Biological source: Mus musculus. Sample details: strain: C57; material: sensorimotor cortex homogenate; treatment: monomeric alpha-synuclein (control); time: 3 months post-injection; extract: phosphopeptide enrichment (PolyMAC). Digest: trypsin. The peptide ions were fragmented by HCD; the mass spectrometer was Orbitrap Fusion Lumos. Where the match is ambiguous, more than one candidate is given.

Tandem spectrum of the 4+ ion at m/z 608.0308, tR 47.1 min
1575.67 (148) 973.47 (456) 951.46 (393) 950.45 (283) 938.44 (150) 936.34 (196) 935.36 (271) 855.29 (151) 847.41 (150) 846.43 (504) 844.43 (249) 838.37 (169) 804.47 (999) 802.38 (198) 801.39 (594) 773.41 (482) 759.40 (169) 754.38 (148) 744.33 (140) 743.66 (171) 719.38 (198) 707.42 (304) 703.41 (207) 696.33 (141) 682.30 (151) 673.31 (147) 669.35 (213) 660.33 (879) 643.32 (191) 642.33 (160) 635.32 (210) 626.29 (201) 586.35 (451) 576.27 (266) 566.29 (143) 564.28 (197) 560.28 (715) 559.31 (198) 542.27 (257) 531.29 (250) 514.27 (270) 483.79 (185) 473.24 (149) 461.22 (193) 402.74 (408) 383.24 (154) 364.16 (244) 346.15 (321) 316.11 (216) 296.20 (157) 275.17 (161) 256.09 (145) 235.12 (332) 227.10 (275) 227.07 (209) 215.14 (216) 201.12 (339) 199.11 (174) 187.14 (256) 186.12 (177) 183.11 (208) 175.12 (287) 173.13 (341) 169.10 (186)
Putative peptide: HPEPVPEEGS(+79.97)EDELPPQVHKV - 90%
Molecular formula: C103H158N27O39P
Calculated mass: 2428.0948 Da
Bonds covered: 7 of 20
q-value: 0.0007
Protein match: Autophagy-related protein 9A (Atg9a, Q68FE2)
Protein's organism: Mus musculus
Precursor neutral mass: 2428.094 Da
Order not fixed by the main ion series: H1-P2, P6-L14, P16-V18, H19-V21
Peak labels:
1575.67 (148)(?) 973.47 (456)(?) 951.46 (393)(?) 950.45 (283)(?) 938.44 (150)(?) 936.34 (196)(?) 935.36 (271)(?) 855.29 (151)(?) 847.41 (150)(?) 846.43 (504)(?) 844.43 (249)(?) 838.37 (169)(?) 804.47 (999)(y7) 802.38 (198)(?) 801.39 (594)(?) 773.41 (482)(?) 759.40 (169)(?) 754.38 (148)(?) 744.33 (140)(?) 743.66 (171)(?) 719.38 (198)(?) 707.42 (304)(y6) 703.41 (207)(?) 696.33 (141)(?) 682.30 (151)(?) 673.31 (147)(?) 669.35 (213)(?) 660.33 (879)(?) 643.32 (191)(?) 642.33 (160)(?) 635.32 (210)(?) 626.29 (201)(?) 586.35 (451)(?) 576.27 (266)(?) 566.29 (143)(?) 564.28 (197)(?) 560.28 (715)(b5) 559.31 (198)(?) 542.27 (257)(b5-H2O) 531.29 (250)(?) 514.27 (270)(?) 483.79 (185)(?) 473.24 (149)(?) 461.22 (193)(b4) 402.74 (408)(y7++) 383.24 (154)(y3) 364.16 (244)(b3) 346.15 (321)(b3-H2O) 316.11 (216)(internal EEG) 296.20 (157)(?) 275.17 (161)(?) 256.09 (145)(?) 235.12 (332)(b2) 227.10 (275)(?) 227.07 (209)(?) 215.14 (216)(?) 201.12 (339)(?) 199.11 (174)(?) 187.14 (256)(?) 186.12 (177)(?) 183.11 (208)(?) 175.12 (287)(?) 173.13 (341)(?) 169.10 (186)(?)